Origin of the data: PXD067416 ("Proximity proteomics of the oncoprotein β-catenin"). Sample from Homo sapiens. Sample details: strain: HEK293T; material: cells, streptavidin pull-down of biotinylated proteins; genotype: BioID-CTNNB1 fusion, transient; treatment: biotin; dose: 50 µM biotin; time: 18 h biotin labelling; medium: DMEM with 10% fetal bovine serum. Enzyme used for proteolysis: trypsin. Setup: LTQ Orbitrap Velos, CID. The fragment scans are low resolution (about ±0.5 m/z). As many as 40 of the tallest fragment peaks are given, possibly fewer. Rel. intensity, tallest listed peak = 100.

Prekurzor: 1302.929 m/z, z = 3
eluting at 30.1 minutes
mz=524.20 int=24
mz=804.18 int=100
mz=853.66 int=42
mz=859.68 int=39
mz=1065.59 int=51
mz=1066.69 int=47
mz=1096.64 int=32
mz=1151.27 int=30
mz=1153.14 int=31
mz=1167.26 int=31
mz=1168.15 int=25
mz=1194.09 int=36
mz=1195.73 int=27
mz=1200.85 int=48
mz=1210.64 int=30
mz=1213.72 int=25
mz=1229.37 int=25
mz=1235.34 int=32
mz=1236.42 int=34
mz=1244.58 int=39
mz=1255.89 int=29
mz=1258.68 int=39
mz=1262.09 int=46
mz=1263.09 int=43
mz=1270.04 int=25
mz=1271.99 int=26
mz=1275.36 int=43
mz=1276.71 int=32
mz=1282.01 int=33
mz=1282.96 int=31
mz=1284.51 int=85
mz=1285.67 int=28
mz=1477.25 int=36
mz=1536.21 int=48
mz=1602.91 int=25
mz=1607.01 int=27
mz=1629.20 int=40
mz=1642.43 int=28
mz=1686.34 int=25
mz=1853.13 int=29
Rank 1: YDEEGGGEEDQDYDLSQLQQ(+0.98)PDTVEPDAIKPVGIR 15%; alternatively YDEEGGGEEDQDYDLSQLQ(+0.98)QPDTVEPDAIKPVGIR 15%; alternatively YDEEGGGEEDQDYDLSQ(+0.98)LQQPDTVEPDAIKPVGIR 10%
The doubt is over which residue is modified.
Precursor neutral mass: 3905.765 Da
Marked peaks (top candidate): 853.66 -> y8; 1065.59 -> y10; 1607.01 -> y15; 804.18 -> y15^2+; 1096.64 -> y20^2+; 1153.14 -> y21^2+; 1210.64 -> y22^2+; 1536.21 -> y27^2+; 1629.20 -> y29^2+; 1167.26 -> y32^3+; 1151.27 -> b20^2+